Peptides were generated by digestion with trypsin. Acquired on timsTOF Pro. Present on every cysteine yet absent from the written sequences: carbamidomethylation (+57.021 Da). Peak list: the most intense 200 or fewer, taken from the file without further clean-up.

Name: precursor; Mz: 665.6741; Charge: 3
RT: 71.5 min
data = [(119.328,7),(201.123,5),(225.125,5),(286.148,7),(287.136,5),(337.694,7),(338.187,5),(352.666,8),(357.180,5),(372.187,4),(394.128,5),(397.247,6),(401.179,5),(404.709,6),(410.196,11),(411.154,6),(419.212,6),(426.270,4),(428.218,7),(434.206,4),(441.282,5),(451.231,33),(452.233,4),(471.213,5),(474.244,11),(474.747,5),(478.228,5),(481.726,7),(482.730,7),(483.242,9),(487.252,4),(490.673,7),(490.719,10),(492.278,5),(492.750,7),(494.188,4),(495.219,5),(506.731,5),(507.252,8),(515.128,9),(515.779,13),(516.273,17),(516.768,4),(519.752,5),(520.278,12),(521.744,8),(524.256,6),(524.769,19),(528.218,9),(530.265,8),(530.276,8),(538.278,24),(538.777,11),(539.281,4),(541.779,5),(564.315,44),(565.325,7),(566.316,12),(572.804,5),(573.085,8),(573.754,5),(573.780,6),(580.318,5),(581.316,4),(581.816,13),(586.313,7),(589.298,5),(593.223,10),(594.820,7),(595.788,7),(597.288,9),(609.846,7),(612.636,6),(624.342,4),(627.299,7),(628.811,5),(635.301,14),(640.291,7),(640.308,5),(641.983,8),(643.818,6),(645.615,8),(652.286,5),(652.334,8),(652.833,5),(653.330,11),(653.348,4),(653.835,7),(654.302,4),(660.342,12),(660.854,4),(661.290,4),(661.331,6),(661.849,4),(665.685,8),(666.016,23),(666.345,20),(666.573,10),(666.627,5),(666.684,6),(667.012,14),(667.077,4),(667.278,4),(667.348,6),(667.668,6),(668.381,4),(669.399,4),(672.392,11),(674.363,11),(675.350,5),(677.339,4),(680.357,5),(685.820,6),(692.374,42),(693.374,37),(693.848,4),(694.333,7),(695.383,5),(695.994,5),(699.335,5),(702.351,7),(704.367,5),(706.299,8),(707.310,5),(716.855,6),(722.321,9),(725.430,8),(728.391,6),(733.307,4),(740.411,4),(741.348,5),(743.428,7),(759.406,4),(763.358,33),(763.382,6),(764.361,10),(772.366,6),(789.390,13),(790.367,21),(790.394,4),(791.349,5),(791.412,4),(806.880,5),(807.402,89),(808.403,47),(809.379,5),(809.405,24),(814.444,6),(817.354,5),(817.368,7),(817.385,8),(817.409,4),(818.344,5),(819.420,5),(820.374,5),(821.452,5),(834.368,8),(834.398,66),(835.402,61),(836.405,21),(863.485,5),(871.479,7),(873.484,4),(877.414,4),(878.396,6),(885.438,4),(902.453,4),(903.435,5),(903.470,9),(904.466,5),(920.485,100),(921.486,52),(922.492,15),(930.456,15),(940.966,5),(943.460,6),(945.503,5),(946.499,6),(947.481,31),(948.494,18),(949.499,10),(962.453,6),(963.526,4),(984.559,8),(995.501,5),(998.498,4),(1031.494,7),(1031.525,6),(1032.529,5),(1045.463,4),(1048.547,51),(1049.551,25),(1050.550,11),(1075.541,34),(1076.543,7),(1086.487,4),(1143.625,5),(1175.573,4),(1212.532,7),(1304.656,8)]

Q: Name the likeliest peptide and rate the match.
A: {"IKDYDQALQLDQIFER": "near certain, 99%"}

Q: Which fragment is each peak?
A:
286.148 → y2-H2O+
287.136 → y2-NH3+
357.180 → QLD internal
394.128 → DYD internal
426.270 → ALQL internal
434.206 → y3-NH3+
451.231 → y3+
452.233 → y3+ isotope
474.244 → b8++
474.747 → b8++ isotope
515.779 → y8-H2O++
520.278 → b4+
524.769 → y8++
538.278 → b9++
538.777 → b9++ isotope
539.281 → b9++ 2nd isotope
564.315 → y4+
572.804 → y9-NH3++
586.313 → b10-NH3++
594.820 → b10++
635.301 → b5+
643.818 → b11-NH3++
652.334 → b11++
652.833 → b11++ isotope
674.363 → y5-H2O+
675.350 → y5-NH3+
692.374 → y5+
693.374 → y5+ isotope
763.358 → b6+
764.361 → b6+ isotope
789.390 → y6-H2O+
790.367 → y6-NH3+
790.394 → y6-H2O+ isotope
807.402 → y6+
808.403 → y6+ isotope
809.405 → y6+ 2nd isotope
817.368 → b7-NH3+
834.398 → b7+
835.402 → b7+ isotope
836.405 → b7+ 2nd isotope
877.414 → y14++
902.453 → b15-NH3++
903.470 → y7-NH3+
904.466 → y7-NH3+ isotope
920.485 → y7+
921.486 → y7+ isotope
922.492 → y7+ 2nd isotope
930.456 → b8-NH3+
947.481 → b8+
1031.525 → y8-NH3+
1032.529 → y8-NH3+ isotope
1048.547 → y8+
1049.551 → y8+ isotope
1050.550 → y8+ 2nd isotope
1075.541 → b9+
1076.543 → b9+ isotope
1143.625 → y9-H2O+

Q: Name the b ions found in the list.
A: b4, b5, b6, b7, b8, b9, b10 and b11.

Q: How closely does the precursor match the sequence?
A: Computed m/z 665.6776, giving -5.2 ppm error.

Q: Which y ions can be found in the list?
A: y3, y4, y5, y6, y7, y8 and y14.

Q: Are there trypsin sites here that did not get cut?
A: The enzyme failed to cut after K2, giving a count of 1.